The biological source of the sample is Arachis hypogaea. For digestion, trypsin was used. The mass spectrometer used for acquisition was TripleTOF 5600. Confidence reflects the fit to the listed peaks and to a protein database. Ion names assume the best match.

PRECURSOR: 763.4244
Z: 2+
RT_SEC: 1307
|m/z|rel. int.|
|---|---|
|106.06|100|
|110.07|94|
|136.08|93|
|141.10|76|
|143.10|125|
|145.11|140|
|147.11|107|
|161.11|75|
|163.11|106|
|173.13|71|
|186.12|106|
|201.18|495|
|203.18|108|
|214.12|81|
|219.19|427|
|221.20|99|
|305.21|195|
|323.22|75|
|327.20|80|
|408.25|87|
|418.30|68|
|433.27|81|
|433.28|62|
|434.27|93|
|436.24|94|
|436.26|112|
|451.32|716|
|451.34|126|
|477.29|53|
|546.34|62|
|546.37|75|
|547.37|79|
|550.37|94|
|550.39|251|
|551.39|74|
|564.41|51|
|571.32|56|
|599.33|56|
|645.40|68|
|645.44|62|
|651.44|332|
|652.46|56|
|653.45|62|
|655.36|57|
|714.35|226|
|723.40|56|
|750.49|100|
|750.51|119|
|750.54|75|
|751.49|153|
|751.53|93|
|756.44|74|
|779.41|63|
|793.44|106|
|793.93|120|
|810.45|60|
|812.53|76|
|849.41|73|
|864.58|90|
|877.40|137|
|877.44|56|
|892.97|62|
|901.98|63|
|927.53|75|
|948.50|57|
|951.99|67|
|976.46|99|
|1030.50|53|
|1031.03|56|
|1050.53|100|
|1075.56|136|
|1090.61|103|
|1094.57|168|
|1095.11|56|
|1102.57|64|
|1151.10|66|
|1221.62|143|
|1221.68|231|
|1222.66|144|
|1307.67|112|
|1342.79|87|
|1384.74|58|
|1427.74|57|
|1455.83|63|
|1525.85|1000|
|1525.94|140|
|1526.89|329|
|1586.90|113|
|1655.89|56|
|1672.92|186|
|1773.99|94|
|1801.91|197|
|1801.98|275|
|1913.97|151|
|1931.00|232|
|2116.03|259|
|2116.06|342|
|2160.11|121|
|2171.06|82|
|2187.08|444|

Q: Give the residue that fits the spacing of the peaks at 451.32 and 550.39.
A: The gap equals 99.07 and corresponds to valine (V), which has a residue mass of 99.07.

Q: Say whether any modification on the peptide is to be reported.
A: Yes, it is modified: an iTRAQ 8-plex tag on the N-terminus and an iTRAQ 8-plex tag on K7.

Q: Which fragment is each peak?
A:
  136.08 imm Y
  408.25 a1
  451.32 y1
  550.39 y2
  571.32 a2
  599.33 b2
  714.35 b3
  812.53 y4
  849.41 a4
  877.40 b4
  927.53 y5
  976.46 b5
  1075.56 b6
  1090.61 y6

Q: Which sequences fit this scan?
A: {"(itraq8)-MYDYVVK(itraq8)": "99%"}

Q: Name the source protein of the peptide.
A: S-formylglutathione hydrolase (Ahy_A06g026813, A0A445CLS5), residues 124 to 130 (not unique: other genes encoding it, 1).

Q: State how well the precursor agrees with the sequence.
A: Calculated m/z: 763.4309; error: -8.5 ppm.